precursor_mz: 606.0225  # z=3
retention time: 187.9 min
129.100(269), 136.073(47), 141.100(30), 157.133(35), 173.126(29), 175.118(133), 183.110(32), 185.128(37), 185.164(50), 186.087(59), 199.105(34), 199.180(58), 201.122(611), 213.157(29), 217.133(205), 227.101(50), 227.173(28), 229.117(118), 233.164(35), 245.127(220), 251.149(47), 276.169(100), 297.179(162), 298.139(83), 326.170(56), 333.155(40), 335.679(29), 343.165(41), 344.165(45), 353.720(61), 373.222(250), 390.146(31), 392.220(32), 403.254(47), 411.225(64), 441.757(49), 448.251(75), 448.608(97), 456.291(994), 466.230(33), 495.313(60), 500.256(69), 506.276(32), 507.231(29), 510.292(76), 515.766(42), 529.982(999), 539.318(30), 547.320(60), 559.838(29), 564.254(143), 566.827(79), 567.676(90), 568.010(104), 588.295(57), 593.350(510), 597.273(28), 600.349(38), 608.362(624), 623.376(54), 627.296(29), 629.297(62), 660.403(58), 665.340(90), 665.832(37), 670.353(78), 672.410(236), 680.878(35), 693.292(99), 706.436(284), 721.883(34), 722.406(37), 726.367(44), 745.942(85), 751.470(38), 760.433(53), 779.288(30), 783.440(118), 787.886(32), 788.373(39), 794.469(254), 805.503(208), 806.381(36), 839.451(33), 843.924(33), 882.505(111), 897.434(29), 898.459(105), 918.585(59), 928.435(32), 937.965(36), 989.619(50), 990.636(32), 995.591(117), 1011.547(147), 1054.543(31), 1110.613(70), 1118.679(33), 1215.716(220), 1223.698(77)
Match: DLPFKPEAIVLHPLAR
Estimated confidence: 99%
Mods: none
Calculated monoisotopic mass: 1815.0407 Da
Backbone bonds with an ion: 13 of 15
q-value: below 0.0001
Observed mass: 1815.046 Da
Order not shown by the fragments: P13-A15
Annotation: {"y1": 175.12, "y4": 456.29, "y5": 593.35, "y5++": 297.18, "y6": 706.44, "y6++": 353.72, "y7": 805.50, "y7++": 403.25, "y8": 918.59, "y9": 989.62, "y9++": 495.31, "y10++": 559.84, "y11": 1215.72, "y11++": 608.36, "y12++": 672.41, "y13++": 745.94, "y14++": 794.47, "y14+++": 529.98, "y15+++": 567.68, "b2": 229.12, "b3": 326.17, "b8": 898.46, "b9": 1011.55, "b9++": 506.28, "b10": 1110.61, "b11": 1223.70, "b12++": 680.88, "a2": 201.12, "precursor-NH3+++": 600.35, "int AI-CO": 157.13, "int AI": 185.13, "int IV-CO": 185.16, "int PE-CO": 199.11, "int IV": 213.16, "int PF-CO": 217.13, "int PE": 227.10, "int PF": 245.13, "int LH": 251.15, "int FK": 276.17, "int PEA": 298.14, "int PFK": 373.22, "int PEAI": 411.23, "int PEAIV": 510.29, "int PEAIVL": 623.38, "int PFKPEA": 670.35, "y15+++ 13C": 568.01}

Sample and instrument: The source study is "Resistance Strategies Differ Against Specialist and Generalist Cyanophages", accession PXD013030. Conditions of this sample: organism: Synechococcus; treatment: cyanophage infection. The enzyme used for digestion was trypsin. Peptides were fragmented with HCD and the spectra were recorded on Q Exactive.